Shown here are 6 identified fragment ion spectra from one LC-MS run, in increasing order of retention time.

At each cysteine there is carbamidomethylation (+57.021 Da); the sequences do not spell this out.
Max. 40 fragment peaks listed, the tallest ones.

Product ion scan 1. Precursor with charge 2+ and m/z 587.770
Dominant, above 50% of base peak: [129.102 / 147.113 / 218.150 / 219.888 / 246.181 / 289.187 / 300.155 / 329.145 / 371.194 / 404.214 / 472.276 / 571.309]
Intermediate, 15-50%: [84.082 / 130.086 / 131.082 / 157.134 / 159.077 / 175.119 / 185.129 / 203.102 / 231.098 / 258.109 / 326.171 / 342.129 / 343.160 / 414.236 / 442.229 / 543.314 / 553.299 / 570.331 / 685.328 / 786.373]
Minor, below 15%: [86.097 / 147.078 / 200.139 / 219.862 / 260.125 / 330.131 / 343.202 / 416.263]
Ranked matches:
1. SATETAEGHGSK (90%)
Mods: none
Formula: C46H75N15O21
Calculated mass: 1173.5262 Da
Explained intensity: 22%
Bond coverage: 5 of 11
Order taken from the database: S1-A2, A6-S11
Interpreted peaks:
| m/z | ion |
|---|---|
| 147.113 | y1 |
| 129.102 | y1-H2O |
| 84.082 | imm K-NH3 |
| 786.373 | y8 |
| 131.082 | a2 |
| 130.086 | y1-NH3 |
| 159.077 | b2 |
| 685.328 | y7 |
| 260.125 | b3 |

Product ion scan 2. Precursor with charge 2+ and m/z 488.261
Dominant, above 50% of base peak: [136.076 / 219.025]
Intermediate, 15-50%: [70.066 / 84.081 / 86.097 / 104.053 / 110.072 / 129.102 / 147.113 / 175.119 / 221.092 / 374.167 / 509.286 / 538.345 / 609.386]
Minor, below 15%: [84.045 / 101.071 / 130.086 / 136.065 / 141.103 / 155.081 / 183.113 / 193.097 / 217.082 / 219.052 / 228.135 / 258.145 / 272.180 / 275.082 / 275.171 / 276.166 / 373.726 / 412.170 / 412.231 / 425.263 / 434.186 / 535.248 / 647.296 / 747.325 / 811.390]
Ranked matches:
1. DNHAIIHR (99%)
Mods: none
Formula: C41H66N16O12
Calculated mass: 974.5046 Da
Explained intensity: 26%
Bond coverage: 5 of 7
Order taken from the database: D1-N2, I6-H7
Interpreted peaks:
| m/z | ion |
|---|---|
| 175.119 | y1 |
| 86.097 | imm L/I |
| 110.072 | imm H |
| 609.386 | y5 |
| 538.345 | y4 |
| 425.263 | y3 |
| 373.726 | y6++ |

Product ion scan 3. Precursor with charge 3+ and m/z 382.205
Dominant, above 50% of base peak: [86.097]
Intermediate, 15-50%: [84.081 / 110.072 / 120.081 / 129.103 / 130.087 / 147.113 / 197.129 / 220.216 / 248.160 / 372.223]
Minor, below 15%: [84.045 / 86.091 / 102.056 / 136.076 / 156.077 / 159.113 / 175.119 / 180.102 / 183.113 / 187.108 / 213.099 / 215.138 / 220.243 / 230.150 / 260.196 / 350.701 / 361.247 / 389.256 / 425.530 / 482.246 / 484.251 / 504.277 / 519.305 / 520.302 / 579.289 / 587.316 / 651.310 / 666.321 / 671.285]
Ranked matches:
1. LM[Oxidation]HGSEIITK (90%)
Mods: oxidation on M2
Formula: C49H85N13O16S
Calculated mass: 1143.5958 Da
Explained intensity: 63%
Bond coverage: 4 of 9
Order taken from the database: L1-E6
Interpreted peaks:
| m/z | ion |
|---|---|
| 86.097 | imm L/I |
| 147.113 | y1 |
| 129.103 | y1-H2O |
| 84.081 | imm K-NH3 |
| 248.160 | y2 |
| 130.087 | y1-NH3 |
| 197.129 | b2-CH4SO |
| 110.072 | imm H |
| 102.056 | imm E |
| 84.045 | imm E-H2O |
| 361.247 | y3 |
| 671.285 | b6 |
| 230.150 | y2-H2O |
| 215.138 | int IT |

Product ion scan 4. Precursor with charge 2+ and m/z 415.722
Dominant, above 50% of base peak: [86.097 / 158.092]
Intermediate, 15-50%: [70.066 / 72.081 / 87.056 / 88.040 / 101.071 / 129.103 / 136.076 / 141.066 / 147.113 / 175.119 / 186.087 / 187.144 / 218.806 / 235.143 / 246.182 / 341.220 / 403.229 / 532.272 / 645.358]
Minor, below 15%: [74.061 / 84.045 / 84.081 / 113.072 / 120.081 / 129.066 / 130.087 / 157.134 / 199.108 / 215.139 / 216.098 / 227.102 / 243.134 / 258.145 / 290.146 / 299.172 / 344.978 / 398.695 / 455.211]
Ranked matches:
1. NALEIDR (99%)
Mods: none
Formula: C34H59N11O13
Calculated mass: 829.4294 Da
Explained intensity: 49%
Bond coverage: 5 of 6
Order taken from the database: N1-A2
Interpreted peaks:
| m/z | ion |
|---|---|
| 86.097 | imm L/I |
| 158.092 | a2 |
| 175.119 | y1 |
| 186.087 | b2 |
| 88.040 | imm D |
| 532.272 | y4 |
| 645.358 | y5 |
| 403.229 | y3 |
| 87.056 | a1 |
| 215.139 | int LE-CO |
| 84.045 | imm E-H2O |
| 299.172 | b3 |
| 290.146 | y2 |
| 243.134 | int LE |

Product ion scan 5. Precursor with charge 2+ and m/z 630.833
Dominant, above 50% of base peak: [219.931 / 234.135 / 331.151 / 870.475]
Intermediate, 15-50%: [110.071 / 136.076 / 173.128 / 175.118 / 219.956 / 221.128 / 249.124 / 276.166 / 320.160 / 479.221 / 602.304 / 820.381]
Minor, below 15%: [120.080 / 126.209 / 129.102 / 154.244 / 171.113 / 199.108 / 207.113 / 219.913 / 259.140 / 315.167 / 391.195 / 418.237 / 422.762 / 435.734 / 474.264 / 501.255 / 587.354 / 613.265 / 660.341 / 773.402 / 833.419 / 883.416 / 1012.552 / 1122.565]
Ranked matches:
1. TFAAPGEIGAAQK (99%)
Mods: none
Formula: C56H89N15O18
Calculated mass: 1259.6510 Da
Explained intensity: 27%
Bond coverage: 6 of 12
Order taken from the database: T1-F2, G6-E7, G9-K13
Interpreted peaks:
| m/z | ion |
|---|---|
| 870.475 | y9 |
| 320.160 | b3 |
| 221.128 | a2 |
| 249.124 | b2 |
| 129.102 | y1-H2O |
| 120.080 | imm F |
| 435.734 | y9++ |
| 474.264 | y5 |
| 587.354 | y6 |
| 1012.552 | y11 |
| 773.402 | y8 |
| 391.195 | b4 |

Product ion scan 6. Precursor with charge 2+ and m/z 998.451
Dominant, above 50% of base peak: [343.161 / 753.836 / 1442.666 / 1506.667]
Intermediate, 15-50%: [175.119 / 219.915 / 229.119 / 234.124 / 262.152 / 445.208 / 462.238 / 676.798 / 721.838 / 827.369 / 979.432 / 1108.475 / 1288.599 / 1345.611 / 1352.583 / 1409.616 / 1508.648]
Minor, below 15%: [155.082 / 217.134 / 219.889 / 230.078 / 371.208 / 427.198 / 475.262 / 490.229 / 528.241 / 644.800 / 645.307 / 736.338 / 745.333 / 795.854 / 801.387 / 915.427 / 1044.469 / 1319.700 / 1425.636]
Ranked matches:
1. LDNFPGPFENENM[Oxidation]NVSR (99%)
Mods: oxidation on M13
Formula: C85H126N24O30S
Calculated mass: 1994.8792 Da
Explained intensity: 81%
Bond coverage: 11 of 16
Order taken from the database: L1-D2, P7-F8, N10-E11, N12-M13, N14-V15
Interpreted peaks:
| m/z | ion |
|---|---|
| 753.836 | y13++ |
| 1506.667 | y13 |
| 1442.666 | y13-CH4SO |
| 343.161 | b3 |
| 721.838 | y13-CH4SO++ |
| 462.238 | a4 |
| 262.152 | y2 |
| 229.119 | b2 |
| 1409.616 | y12 |
| 979.432 | y8 |
| 1288.599 | y11-CH4SO |
| 1108.475 | y9 |
| 1352.583 | y11 |
| 1345.611 | y12-CH4SO |
| 827.369 | y14++ |
| 175.119 | y1 |
| 676.798 | y11++ |
| 490.229 | b4 |
| 1044.469 | y9-CH4SO |
| 736.338 | y6 |
| 915.427 | y8-CH4SO |
| 155.082 | int PG |
| 801.387 | y7-CH4SO |
| 475.262 | y4 |
| 230.078 | int DN |
| 645.307 | y11-CH4SO++ isotope |
| 644.800 | y11-CH4SO++ |

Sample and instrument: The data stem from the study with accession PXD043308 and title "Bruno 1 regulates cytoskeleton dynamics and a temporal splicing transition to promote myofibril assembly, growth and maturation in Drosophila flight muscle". Sample source (organism): Drosophila melanogaster. The study examines how the CELF family RNA-binding protein Bruno 1 (Bru1) controls myofibril assembly, growth and maturation and a developmental splicing transition in Drosophila indirect flight muscle. Whole-proteome label-free mass spectrometry compared control (w1118) and bru1 mutant (bru1M2) flight muscle at 72 h after puparium formation and in 1-day adults, with 4 biological replicates per genotype, alongside mRNA-Seq. Experimental condition: material: flight muscle. Digestion enzyme: trypsin. Precursors were fragmented using HCD; instrument: Q Exactive HF.